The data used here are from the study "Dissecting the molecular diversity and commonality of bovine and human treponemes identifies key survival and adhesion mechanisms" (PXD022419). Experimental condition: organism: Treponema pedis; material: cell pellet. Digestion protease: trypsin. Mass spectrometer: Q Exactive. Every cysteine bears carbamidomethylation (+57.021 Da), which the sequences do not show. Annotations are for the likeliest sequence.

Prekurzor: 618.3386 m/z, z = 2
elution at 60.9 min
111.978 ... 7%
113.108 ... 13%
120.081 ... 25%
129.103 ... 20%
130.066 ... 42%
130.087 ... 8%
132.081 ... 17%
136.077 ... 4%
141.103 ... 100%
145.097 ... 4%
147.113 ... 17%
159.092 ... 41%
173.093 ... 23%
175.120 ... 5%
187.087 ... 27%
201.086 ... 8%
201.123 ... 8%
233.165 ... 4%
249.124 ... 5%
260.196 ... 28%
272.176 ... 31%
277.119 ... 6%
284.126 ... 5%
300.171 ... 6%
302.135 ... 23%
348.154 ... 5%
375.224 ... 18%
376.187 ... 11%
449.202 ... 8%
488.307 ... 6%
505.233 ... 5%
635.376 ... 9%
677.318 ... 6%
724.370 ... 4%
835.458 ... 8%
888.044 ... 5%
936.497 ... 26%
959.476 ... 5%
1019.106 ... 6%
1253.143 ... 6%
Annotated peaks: imm(F) = 120.08, y1-18 = 129.10, y1-17 = 130.09, y1 = 147.11, imm(W) = 159.09, y2 = 260.20, a2 = 272.18, internal-TAE-18 = 284.13, b2 = 300.17, internal-TAE = 302.14, internal-AEF = 348.15, y3 = 375.22, internal-FID = 376.19, internal-TAEF = 449.20, y4 = 488.31, internal-EFID = 505.23, y5 = 635.38, y7 = 835.46, y8 = 936.50
Peptide call: LWTAEFIDLK
Estimated probability: 99%
PTMs: none
Molecular formula: C60H90N12O16
Calculated mass: 1234.6598 Da
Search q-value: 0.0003
Source protein: OmpA protein (TPE_0484, S5ZSC2)
Precursor neutral mass: 1234.663 Da
Order not fixed by the main ion series: L1-W2, A4-E5